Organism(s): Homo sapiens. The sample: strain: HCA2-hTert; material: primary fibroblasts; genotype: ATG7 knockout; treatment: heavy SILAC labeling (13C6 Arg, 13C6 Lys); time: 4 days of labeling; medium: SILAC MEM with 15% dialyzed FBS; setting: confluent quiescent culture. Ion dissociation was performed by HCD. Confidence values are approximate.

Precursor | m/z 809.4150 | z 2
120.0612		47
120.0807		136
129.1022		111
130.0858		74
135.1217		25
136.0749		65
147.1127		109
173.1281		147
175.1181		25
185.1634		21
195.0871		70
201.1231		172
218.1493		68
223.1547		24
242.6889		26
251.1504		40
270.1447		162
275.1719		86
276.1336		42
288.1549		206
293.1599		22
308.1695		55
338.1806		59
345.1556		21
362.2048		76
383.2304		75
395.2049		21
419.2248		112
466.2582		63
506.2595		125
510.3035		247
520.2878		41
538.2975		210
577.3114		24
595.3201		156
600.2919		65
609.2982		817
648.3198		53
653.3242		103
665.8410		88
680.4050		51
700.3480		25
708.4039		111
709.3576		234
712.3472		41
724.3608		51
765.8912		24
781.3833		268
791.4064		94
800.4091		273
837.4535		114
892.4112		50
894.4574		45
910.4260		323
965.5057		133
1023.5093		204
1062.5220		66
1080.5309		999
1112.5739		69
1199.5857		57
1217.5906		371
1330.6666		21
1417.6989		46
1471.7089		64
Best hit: SLSLHGIEGAFSGSGAK
Chance of being right: 0.99
PTMs: none; Elemental formula: C70H112N20O24; Intensity explained: 92%; Protein match: Cytosolic non-specific dipeptidase (CNDP2, Q96KP4); Position in protein: 313-329; Organism: Homo sapiens; Neutral mass: 1616.815 Da
Peak labels:
- imm. F, 120.0807
- y1-H2O+, 129.1022
- y1-NH3+, 130.0858
- y1+, 147.1127
- a2+, 173.1281
- HG internal, 195.0871
- b2+, 201.1231
- y2+, 218.1493
- LH-CO internal, 223.1547
- LH internal, 251.1504
- b3-H2O+, 270.1447
- y3+, 275.1719
- GAF internal, 276.1336
- b3+, 288.1549
- LHG internal, 308.1695
- SLH internal, 338.1806
- y4+, 362.2048
- b4-H2O+, 383.2304
- SLHG internal, 395.2049
- y5+, 419.2248
- y6+, 506.2595
- a5+, 510.3035
- b5-H2O+, 520.2878
- b5+, 538.2975
- b6-H2O+, 577.3114
- b6+, 595.3201
- y13-H2O++, 600.2919
- y13++, 609.2982
- y7+, 653.3242
- y14++, 665.8410
- a7+, 680.4050
- y15-H2O++, 700.3480
- b7+, 708.4039
- y15++, 709.3576
- y8+, 724.3608
- y16++, 765.8912
- y9+, 781.3833
- parent-H2O++, 800.4091
- b8+, 837.4535
- y10-H2O+, 892.4112
- y10+, 910.4260
- b10+, 965.5057
- y11+, 1023.5093
- y12-H2O+, 1062.5220
- y12+, 1080.5309
- b11+, 1112.5739
- y13+, 1217.5906
- y14+, 1330.6666
- y15+, 1417.6989
- b16+, 1471.7089